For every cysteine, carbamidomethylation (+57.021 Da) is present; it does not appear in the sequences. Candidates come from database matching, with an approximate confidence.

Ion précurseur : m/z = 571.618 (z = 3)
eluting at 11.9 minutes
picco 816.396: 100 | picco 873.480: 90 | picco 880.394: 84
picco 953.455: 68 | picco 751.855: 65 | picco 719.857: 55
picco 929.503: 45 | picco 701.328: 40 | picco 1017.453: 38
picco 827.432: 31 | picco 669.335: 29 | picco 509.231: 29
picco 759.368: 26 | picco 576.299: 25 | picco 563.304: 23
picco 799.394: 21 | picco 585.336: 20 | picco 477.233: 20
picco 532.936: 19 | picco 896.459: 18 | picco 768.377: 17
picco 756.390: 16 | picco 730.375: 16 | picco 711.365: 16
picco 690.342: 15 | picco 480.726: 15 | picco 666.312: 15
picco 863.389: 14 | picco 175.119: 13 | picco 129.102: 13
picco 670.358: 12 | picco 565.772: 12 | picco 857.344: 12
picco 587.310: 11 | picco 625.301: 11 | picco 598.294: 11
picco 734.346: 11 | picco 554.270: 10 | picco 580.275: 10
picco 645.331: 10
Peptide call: LPTAAELHGNM[Oxidation]SQTAR (probable)
Mods: oxidation on M11 | Formula: C70H117N23O25S | Bond coverage: 7 of 15 | Protein match: RNA helicase (PPAR00522_LOCUS9882, A0A7S0UZT9) | Position in protein: 386-401 | Residues the ladder does not order: L1-P2, A4-E6, G9-T14
Interpreted peaks: 816.396 -> y8-CH4SO | 880.394 -> y8 | 953.455 -> y9-CH4SO | 751.855 -> y14^2 | 719.857 -> y14-CH4SO^2 | 701.328 -> y13^2 | 1017.453 -> y9 | 669.335 -> y13-CH4SO^2 | 509.231 -> y9^2 | 477.233 -> y9-CH4SO^2 | 175.119 -> y1 | 565.772 -> y10^2 | 734.346 -> b14^2 | 645.331 -> y6-CH4SO

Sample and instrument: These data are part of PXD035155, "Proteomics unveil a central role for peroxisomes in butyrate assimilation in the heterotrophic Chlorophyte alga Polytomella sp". Material from Polytomella sp. SAG 198.80 was analysed. Sample details: strain: SAG 198.80; material: cells; medium: HAP medium with acetate (1 gC/L); time: exponential growth phase. enzyme=trypsin. Instrument of acquisition: Q Exactive HF.